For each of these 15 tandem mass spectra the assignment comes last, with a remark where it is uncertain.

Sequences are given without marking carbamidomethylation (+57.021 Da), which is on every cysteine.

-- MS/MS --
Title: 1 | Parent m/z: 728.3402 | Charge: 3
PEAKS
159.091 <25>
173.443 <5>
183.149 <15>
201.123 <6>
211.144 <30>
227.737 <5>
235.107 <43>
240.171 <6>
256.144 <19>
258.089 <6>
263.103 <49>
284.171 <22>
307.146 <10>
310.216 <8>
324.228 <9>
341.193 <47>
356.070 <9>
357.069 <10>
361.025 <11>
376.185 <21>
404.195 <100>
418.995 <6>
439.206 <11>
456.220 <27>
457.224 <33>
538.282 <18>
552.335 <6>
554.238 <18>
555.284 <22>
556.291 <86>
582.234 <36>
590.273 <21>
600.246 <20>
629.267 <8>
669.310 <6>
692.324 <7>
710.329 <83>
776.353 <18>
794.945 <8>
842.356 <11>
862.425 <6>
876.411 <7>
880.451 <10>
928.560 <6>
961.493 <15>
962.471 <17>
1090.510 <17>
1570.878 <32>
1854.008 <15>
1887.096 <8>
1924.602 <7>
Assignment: DFIATSCQGLGASVWWPCK - highly likely, 90%
Mods: only the fixed ones
Elemental formula: C98H143N25O28S2
Intensity explained: 29%
Ion assignments: 404.195 [y3]; 263.103 [b2]; 235.107 [a2]; 159.091 [Imm-W]; 376.185 [b3]; 590.273 [y4]; 776.353 [y5]; 1090.510 [y9]; 307.146 [y2]

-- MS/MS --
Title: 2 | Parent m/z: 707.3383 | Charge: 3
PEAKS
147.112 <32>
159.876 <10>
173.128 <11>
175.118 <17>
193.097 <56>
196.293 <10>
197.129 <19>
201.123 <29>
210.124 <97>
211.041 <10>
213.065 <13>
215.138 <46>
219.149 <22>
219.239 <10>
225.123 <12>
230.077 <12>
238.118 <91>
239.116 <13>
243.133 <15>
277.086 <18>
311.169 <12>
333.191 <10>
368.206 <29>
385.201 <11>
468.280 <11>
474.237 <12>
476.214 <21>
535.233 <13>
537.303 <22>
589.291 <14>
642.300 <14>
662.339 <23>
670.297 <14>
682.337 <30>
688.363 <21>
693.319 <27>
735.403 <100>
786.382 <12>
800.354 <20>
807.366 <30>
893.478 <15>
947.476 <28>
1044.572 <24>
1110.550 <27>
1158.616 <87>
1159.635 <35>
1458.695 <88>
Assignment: FVM(+15.99)EFSLQNDGTPTYNLK - highly likely, 90%
Mods: oxidation on M3
Elemental formula: C95H142N22O31S
Intensity explained: 24%
Ion assignments: 735.403 [y6]; 147.112 [y1]; 682.337 [y12^2]; 368.206 [y6^2]; 537.303 [y4]; 219.149 [a2]; 476.214 [int. PTYN]; 893.478 [y8]; 642.300 [a5]; 670.297 [b5]; 311.169 [y5-NH3^2]

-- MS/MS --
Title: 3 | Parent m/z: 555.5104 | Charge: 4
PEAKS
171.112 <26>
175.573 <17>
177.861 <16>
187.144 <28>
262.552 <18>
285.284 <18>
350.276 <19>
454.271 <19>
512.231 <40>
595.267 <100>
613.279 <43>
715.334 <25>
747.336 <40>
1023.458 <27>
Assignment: M(+15.99)HGAVTLGDGGALHDVTNM(+15.99)YK - about even, 60%
Ion assignments: 595.267 [b6-H2O]; 613.279 [b6]; 512.231 [b5]; 747.336 [y14^2]; 1023.458 [y8]; 171.112 [int. AV]; 715.334 [y14-CH4SO^2]

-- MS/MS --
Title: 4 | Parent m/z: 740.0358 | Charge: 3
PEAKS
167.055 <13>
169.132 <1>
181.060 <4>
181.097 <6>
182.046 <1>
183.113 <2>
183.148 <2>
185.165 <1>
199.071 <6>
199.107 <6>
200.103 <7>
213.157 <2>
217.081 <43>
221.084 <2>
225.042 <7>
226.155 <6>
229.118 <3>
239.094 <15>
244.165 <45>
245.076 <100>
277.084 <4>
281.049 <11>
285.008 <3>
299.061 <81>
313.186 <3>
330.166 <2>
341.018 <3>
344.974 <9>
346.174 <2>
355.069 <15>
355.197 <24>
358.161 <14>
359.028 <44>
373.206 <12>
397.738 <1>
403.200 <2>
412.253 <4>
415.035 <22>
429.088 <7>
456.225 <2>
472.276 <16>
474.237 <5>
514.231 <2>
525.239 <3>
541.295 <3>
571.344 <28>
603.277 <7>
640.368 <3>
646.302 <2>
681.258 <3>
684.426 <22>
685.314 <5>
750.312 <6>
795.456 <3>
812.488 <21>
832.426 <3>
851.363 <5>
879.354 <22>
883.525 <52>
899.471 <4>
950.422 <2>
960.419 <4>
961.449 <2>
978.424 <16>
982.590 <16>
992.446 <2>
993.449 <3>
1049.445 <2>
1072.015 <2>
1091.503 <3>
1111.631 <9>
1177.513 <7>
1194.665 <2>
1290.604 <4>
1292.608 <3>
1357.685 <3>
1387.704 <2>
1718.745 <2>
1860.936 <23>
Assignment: DELPTFGAEM(+15.99)EVAQIVVEPK - almost certain, 99%
Mods: oxidation on M10
Elemental formula: C98H156N22O34S
Intensity explained: 58%
Ion assignments: 245.076 [b2]; 883.525 [y8]; 244.165 [y2]; 217.081 [a2]; 571.344 [y5]; 355.197 [y3-H2O]; 1860.936 [y17]; 684.426 [y6]; 812.488 [y7]; 982.590 [y9]; 472.276 [y4]; 358.161 [b3]; 373.206 [y3]; 1111.631 [y10]; 603.277 [int. PTFGAE]; 200.103 [int. AQ]; 181.097 [int. PT-H2O]; 226.155 [y2-H2O]; 199.107 [int. PT]; 685.314 [b6-H2O]; 474.237 [int. PTFGA]; 960.419 [b9]; 412.253 [int. VAQI]; 277.084 [int. EM(+15.99)]; 229.118 [int. EV]; 313.186 [int. AQI]; 795.456 [y7-NH3]; 1387.704 [y12]; 1194.665 [y11-CH4SO]; 330.166 [a3]; 213.157 [int. IV]; 346.174 [int. PTF]; 397.738 [y7-H2O^2]; 185.165 [int. IV-CO]

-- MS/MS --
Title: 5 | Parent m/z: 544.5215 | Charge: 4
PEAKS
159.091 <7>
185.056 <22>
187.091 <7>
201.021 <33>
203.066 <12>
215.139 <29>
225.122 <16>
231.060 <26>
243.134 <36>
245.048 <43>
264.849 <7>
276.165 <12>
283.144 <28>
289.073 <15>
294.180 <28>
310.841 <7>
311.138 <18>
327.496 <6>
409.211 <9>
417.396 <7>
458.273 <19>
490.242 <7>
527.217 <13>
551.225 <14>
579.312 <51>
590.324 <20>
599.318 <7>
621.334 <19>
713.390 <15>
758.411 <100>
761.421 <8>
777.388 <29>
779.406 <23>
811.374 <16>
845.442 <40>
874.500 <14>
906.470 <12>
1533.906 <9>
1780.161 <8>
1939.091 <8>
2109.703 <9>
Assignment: no reliable match

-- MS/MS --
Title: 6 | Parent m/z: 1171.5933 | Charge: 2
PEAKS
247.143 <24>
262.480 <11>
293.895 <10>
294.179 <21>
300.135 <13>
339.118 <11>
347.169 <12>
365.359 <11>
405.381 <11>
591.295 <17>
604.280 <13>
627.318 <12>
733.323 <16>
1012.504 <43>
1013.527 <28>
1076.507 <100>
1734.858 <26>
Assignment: VFAQYLTTTQIPVFEYM(+15.99)FK - highly likely, 90%
Mods: oxidation on M17
Elemental formula: C113H164N22O30S
Intensity explained: 65%
Ion assignments: 1076.507 [y8]; 1012.504 [y8-CH4SO]; 247.143 [b2]; 294.179 [y2]; 591.295 [b5-H2O]; 733.323 [y5]; 604.280 [y4]; 347.169 [int. FAQ]

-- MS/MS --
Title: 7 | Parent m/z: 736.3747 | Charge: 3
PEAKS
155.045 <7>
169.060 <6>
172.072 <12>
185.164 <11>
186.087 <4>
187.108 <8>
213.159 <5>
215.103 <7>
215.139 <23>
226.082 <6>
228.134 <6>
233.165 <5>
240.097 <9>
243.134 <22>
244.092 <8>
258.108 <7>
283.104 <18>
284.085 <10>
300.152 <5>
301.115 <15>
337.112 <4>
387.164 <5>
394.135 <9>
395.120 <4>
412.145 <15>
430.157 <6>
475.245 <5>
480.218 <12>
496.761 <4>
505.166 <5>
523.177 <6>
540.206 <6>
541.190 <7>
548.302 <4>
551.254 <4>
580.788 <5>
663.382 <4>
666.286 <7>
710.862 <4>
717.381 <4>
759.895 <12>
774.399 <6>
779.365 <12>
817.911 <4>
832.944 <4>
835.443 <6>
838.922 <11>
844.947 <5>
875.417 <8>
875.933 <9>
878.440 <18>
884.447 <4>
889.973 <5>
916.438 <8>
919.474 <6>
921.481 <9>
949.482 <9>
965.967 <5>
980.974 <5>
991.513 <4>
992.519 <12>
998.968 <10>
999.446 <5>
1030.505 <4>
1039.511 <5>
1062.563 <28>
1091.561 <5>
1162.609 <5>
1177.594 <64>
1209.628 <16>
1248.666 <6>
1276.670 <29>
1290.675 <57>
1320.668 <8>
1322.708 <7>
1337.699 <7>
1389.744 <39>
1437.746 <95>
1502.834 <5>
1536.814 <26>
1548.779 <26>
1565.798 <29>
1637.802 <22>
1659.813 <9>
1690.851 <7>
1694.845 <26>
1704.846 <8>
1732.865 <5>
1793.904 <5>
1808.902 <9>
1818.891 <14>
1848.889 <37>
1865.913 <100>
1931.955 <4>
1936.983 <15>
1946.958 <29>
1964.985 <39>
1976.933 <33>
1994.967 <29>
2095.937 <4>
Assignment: no reliable match

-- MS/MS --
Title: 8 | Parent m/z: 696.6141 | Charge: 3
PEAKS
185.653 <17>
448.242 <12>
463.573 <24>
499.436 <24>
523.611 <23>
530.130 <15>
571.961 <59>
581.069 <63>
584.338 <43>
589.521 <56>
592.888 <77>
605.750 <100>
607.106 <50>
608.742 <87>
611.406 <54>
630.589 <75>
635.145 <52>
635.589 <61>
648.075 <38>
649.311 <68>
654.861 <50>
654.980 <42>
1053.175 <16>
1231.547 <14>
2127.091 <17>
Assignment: no peptide assigned

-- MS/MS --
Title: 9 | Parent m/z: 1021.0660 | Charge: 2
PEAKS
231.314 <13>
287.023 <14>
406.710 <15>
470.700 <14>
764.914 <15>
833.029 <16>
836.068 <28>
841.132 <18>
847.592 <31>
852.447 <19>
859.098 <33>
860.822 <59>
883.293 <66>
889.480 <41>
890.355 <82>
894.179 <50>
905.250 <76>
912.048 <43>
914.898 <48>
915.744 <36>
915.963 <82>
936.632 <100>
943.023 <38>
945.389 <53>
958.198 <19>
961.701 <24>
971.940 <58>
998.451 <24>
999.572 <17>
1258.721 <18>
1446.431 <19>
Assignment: unidentified

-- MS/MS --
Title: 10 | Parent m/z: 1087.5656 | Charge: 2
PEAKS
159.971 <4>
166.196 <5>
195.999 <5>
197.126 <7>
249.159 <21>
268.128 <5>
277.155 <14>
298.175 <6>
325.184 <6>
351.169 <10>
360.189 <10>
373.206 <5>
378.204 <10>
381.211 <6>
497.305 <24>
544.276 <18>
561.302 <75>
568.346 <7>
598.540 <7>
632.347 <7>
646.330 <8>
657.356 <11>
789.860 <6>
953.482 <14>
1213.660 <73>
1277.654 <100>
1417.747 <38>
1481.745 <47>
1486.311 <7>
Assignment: YITTTIGFPVQGTYAPIGM(+15.99)K - highly likely, 90%
Mods: oxidation on M19
Elemental formula: C101H156N22O29S
Intensity explained: 85%
Ion assignments: 1277.654 [y12]; 561.302 [y5]; 1213.660 [y12-CH4SO]; 1481.745 [y14]; 1417.747 [y14-CH4SO]; 497.305 [y5-CH4SO]; 249.159 [a2]; 544.276 [y5-NH3]; 953.482 [y9]; 277.155 [b2]; 351.169 [y3]; 360.189 [b3-H2O]; 378.204 [b3]; 632.347 [y6]; 568.346 [y6-CH4SO]; 373.206 [int. TTIG]

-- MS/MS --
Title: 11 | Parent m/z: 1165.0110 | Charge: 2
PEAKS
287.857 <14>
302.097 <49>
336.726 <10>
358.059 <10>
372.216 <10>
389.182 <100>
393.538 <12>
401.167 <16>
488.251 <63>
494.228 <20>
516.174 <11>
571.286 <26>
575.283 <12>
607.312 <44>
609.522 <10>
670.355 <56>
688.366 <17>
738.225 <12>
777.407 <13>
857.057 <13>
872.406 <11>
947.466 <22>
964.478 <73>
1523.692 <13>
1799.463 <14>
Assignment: DGEVYNGADDDGSGTVAVIEM(+15.99)AK - highly likely, 90%
Mods: oxidation on M21
Elemental formula: C95H149N25O41S
Intensity explained: 26%
Ion assignments: 302.097 [b3]; 607.312 [y5]; 494.228 [y4]; 688.366 [y6-H2O]; 401.167 [b4]; 1523.692 [y15]; 777.407 [y7]

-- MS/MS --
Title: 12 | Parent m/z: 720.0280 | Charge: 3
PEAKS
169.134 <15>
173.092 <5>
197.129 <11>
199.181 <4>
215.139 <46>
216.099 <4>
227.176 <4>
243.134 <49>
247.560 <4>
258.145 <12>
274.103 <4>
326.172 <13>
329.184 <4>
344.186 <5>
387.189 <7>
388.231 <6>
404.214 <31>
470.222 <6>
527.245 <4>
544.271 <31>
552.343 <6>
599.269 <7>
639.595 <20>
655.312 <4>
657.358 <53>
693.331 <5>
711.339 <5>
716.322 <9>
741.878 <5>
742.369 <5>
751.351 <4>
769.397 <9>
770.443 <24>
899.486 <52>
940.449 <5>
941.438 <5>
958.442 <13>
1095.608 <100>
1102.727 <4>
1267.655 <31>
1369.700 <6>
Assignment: none found

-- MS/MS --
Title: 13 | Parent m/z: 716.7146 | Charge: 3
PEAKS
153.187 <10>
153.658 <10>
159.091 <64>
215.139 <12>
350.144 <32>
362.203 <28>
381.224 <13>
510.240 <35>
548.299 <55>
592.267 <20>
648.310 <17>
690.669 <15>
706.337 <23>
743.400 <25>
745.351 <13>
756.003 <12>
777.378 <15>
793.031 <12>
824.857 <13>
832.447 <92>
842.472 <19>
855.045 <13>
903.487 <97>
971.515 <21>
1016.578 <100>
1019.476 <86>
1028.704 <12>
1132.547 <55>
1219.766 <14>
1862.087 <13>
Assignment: no reliable match

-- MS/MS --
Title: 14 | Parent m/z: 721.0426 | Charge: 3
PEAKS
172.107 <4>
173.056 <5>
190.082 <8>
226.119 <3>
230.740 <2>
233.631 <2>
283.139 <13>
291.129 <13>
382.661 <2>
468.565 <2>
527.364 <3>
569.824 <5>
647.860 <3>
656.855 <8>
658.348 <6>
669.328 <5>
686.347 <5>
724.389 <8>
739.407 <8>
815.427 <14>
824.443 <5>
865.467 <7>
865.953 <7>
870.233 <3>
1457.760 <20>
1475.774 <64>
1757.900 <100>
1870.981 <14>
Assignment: no peptide assigned

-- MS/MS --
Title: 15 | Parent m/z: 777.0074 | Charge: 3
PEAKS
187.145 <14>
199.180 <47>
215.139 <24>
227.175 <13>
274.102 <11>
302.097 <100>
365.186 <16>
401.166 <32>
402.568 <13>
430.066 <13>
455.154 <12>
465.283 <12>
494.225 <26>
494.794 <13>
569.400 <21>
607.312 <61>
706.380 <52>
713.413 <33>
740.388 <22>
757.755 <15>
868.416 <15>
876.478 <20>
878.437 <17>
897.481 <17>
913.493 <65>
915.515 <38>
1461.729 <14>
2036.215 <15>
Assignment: DGEVYNGADDDGSGTVAVIEM(+15.99)AK - highly likely, 90%
Mods: oxidation on M21
Elemental formula: C95H149N25O41S
Intensity explained: 47%
Ion assignments: 302.097 [b3]; 607.312 [y5]; 706.380 [y6]; 713.413 [y7-CH4SO]; 401.166 [b4]; 494.225 [y4]; 876.478 [y8]; 365.186 [y3]; 274.102 [a3]

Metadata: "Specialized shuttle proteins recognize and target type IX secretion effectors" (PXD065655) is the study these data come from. Sample: Flavobacterium johnsoniae. Enzyme used for proteolysis: trypsin. Analysis was carried out on Q Exactive Plus. The software merged each recognised isotope cluster into one peak at charge 1.